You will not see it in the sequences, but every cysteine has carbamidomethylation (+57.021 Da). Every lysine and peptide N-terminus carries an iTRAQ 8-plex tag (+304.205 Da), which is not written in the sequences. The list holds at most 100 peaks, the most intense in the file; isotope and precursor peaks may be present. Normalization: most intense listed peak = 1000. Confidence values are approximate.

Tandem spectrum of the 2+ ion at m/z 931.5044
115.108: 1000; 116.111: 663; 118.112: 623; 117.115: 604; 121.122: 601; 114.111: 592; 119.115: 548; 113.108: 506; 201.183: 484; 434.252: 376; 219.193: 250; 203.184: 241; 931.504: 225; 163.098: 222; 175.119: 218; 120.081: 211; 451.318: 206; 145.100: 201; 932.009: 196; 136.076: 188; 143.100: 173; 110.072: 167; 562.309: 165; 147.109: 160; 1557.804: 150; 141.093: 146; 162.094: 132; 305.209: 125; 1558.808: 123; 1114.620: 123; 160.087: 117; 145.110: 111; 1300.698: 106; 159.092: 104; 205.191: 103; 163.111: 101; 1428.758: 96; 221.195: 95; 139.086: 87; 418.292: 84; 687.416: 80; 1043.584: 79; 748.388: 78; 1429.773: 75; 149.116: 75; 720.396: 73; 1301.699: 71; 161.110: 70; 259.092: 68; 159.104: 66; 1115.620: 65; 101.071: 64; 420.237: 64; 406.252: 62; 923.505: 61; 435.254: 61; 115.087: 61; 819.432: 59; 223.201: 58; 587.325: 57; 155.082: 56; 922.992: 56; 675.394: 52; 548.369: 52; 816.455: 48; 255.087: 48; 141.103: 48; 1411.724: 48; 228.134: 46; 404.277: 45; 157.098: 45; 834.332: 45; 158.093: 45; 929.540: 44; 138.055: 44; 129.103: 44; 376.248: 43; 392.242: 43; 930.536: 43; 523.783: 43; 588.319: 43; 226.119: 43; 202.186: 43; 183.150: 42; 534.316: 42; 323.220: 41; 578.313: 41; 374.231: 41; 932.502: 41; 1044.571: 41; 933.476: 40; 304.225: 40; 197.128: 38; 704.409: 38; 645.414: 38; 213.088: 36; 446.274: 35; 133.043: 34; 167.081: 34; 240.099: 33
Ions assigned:
mz,ion
175.119,y1
446.274,y4
687.416,y6
816.455,y7
929.540,y8
1043.584,y9
1114.620,y10
1300.698,y11
1428.758,y12
434.252,b1
562.309,b2
748.388,b3
819.432,b4
933.476,b5
158.093,y1-NH3
1411.724,y12-NH3
534.316,a2
720.396,a3
922.992,precursor-NH3(2+)
931.504,precursor(2+)
101.071,Imm-Q
159.092,Imm-W
113.108,reporter ion
114.111,reporter ion
115.108,reporter ion
116.111,reporter ion
117.115,reporter ion
118.112,reporter ion
119.115,reporter ion
121.122,reporter ion
435.254,b1 isotope
930.536,y8 isotope
932.009,precursor(2+) isotope
932.502,precursor(2+) 2nd isotope
1115.620,y10 isotope
1301.699,y11 isotope
1429.773,y12 isotope
Likeliest peptide: EQWANLEQLSAIR (confidence 99%)
Molecular formula: C75[13C]7H132N23[15N]O25
Monoisotopic mass: 1861.0001 Da
Mass error: -3.1 ppm
Share of listed intensity explained: 58%
Cleavages seen: 9 of 12
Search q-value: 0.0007
From protein: Spectrin beta chain, non-erythrocytic 1 (SPTBN1, Q01082)
Precursor neutral mass: 1860.994 Da
Residues the ladder does not order: Q8-L9, S10-I12

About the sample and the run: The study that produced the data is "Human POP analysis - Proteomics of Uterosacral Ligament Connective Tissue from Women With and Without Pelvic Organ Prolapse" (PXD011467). The sample derives from Homo sapiens. Conditions of this sample: material: uterosacral ligament connective tissue. Proteolytic enzyme: trypsin. Instrument for these spectra: Q Exactive.